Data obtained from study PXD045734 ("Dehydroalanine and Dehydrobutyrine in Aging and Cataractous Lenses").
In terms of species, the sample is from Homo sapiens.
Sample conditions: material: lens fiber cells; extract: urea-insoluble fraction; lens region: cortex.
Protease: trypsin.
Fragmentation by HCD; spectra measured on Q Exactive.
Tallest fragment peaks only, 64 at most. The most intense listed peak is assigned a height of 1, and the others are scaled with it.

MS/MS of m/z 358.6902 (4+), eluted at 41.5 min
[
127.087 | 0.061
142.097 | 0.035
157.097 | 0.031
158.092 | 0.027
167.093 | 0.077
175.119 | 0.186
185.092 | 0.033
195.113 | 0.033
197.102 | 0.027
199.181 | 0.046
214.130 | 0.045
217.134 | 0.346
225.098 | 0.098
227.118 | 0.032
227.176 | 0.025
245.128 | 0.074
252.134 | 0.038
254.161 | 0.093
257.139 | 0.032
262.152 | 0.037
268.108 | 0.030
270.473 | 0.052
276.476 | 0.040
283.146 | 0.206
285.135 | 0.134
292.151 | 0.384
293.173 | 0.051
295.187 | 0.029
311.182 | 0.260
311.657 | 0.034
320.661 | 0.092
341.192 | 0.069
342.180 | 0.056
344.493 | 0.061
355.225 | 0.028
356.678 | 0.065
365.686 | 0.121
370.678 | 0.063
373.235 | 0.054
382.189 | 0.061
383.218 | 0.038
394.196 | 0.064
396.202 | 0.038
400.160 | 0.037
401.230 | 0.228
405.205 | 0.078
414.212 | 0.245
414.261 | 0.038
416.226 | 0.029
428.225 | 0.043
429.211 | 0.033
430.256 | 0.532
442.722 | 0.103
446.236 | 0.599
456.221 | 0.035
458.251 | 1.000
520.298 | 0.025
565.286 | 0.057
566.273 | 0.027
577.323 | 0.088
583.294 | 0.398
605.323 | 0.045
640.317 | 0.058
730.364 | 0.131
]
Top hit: (cam)-RPFFPFHSPSR (80%)
What each peak is: 157.097 (internal SP-CO), 158.092 (y(1)-NH3), 175.119 (y(1)), 185.092 (internal SP), 197.102 (internal HS-CO), 214.130 (b(1)), 225.098 (internal HS), 245.128 (y(2)-NH3), 257.139 (internal FH-CO), 262.152 (y(2)), 276.476 (y(7)+++), 283.146 (y(5)-H2O++), 285.135 (internal FH), 292.151 (y(5)++), 293.173 (b(2)-H2O), 311.182 (b(2)), 341.192 (y(3)-H2O), 342.180 (y(3)-NH3), 356.678 (y(6)-H2O++), 365.686 (y(6)++), 382.189 (internal PFH), 405.205 (y(7)-H2O++), 414.212 (y(7)++), 428.225 (y(4)-H2O), 429.211 (y(4)-NH3), 430.256 (a(3)), 446.236 (y(4)), 458.251 (b(3)), 565.286 (y(5)-H2O), 566.273 (y(5)-NH3), 577.323 (a(4)), 583.294 (y(5)), 605.323 (b(4)), 730.364 (y(6))